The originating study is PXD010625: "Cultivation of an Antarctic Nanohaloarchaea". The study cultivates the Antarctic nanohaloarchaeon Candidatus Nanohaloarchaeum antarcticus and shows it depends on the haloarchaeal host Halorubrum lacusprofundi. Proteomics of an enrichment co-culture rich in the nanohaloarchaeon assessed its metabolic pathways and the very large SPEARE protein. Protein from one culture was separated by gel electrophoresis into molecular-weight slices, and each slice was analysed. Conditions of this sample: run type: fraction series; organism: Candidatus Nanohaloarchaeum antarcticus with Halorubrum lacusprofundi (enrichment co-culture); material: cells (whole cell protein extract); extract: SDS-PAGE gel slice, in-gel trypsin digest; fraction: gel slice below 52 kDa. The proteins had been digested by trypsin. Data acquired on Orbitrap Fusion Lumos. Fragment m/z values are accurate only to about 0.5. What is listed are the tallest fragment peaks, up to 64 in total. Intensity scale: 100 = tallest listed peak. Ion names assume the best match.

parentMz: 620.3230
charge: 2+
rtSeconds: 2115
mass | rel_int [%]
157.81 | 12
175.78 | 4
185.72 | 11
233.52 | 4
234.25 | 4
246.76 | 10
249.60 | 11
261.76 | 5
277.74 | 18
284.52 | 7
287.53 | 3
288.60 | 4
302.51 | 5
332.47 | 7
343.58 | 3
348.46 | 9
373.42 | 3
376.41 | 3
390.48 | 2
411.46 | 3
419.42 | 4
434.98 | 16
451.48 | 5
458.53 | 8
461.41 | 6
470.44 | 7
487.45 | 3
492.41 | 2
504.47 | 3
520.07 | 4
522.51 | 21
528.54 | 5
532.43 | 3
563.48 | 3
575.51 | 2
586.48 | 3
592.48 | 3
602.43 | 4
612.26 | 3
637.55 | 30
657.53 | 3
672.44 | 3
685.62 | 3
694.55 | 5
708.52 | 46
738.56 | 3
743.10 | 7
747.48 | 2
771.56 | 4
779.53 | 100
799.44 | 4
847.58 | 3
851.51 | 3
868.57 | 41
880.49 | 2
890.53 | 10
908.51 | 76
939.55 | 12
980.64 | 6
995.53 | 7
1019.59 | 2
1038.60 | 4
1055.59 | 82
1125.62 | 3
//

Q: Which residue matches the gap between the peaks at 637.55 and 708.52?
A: The distance between the peaks is 70.97, which fits the residue mass of alanine (A), 71.04.

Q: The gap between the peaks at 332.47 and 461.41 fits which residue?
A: The peaks are 128.94 apart, matching glutamate (E) with residue mass 129.04.

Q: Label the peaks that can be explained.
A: 451.48 -> y3, 522.51 -> y4, 637.55 -> y5, 708.52 -> y6, 779.53 -> y7, 908.51 -> y8, 1055.59 -> y9, 332.47 -> b3, 461.41 -> b4, 532.43 -> b5, 890.53 -> y8-H2O, 1038.60 -> y9-NH3, 771.56 -> b8-H2O, 575.51 -> a6

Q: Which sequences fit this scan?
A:
- ALFEAADAYLR | 99%

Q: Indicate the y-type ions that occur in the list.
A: y3, y4, y5, y6, y7, y8 and y9.